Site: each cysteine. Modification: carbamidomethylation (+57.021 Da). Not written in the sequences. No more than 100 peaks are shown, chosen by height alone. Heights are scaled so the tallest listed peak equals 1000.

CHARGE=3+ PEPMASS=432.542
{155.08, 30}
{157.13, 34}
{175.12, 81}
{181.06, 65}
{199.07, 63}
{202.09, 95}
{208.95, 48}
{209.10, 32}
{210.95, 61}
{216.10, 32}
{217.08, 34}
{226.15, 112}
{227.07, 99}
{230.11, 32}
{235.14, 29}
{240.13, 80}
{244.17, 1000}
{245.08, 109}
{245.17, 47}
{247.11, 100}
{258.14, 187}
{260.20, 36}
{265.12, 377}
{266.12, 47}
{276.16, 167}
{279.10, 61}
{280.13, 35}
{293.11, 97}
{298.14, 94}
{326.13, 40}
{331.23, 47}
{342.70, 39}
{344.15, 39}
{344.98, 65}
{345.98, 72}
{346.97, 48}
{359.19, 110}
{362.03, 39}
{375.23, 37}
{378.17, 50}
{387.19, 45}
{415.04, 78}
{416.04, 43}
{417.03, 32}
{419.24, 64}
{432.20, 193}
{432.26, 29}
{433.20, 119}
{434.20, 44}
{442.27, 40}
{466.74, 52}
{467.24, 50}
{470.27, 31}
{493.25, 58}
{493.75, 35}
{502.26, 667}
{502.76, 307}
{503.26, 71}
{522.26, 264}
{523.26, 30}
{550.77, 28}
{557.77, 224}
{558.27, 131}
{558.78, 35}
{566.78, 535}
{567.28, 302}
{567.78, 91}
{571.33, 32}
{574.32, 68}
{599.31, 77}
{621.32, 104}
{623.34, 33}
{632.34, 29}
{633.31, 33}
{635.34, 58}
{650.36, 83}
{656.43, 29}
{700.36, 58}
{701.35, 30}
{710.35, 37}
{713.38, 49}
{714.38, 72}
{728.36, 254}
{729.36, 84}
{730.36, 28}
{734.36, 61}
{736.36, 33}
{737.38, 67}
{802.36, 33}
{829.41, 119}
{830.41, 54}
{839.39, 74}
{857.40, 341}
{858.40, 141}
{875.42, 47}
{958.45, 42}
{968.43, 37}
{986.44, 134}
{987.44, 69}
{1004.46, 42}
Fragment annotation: y2-H2O (258.14) | a2 (265.12) | a2 iso1 (266.12) | y2 (276.16) | b2 (293.11) | y3-H2O (387.19) | y7^2 (466.74) | y7^2 iso1 (467.24) | EALR internal (470.27) | y8-H2O^2 (493.25) | y8-H2O^2 iso1 (493.75) | y8^2 (502.26) | y8^2 iso1 (502.76) | y8^2 iso2 (503.26) | y9-H2O^2 (557.77) | y9-H2O^2 iso1 (558.27) | y9-H2O^2 iso2 (558.78) | y9^2 (566.78) | y9^2 iso1 (567.28) | y9^2 iso2 (567.78) | y6-NH3 (802.36)
Best hit: YEALREEEEK 0.99
PTMs: none | Calculated mass: 1294.6041 Da | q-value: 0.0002 | Protein's organism: Aquifex aeolicus | Measured neutral mass: 1294.604 Da | Order not shown by the fragments: L4-E8, E9-K10
Likely interfering peptide: EDVYDPK/2 at m/z 433.20, with y2 (244.17) | b2 (245.08) | b3 (344.15) | y3 (359.19) | y4 (522.26) | y5 (621.32)

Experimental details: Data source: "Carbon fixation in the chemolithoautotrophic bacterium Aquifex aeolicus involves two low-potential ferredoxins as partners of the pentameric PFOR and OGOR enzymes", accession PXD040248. The sample was taken from Aquifex aeolicus. Recorded for this sample: strain: VF5; material: cells; medium: SME mineral medium with thiosulfate under H2/CO2; time: late exponential phase; extract: total protein extract (5% SDS), S-Trap digestion. Proteins were digested with trypsin. MS/MS on Q Exactive, fragmentation by HCD.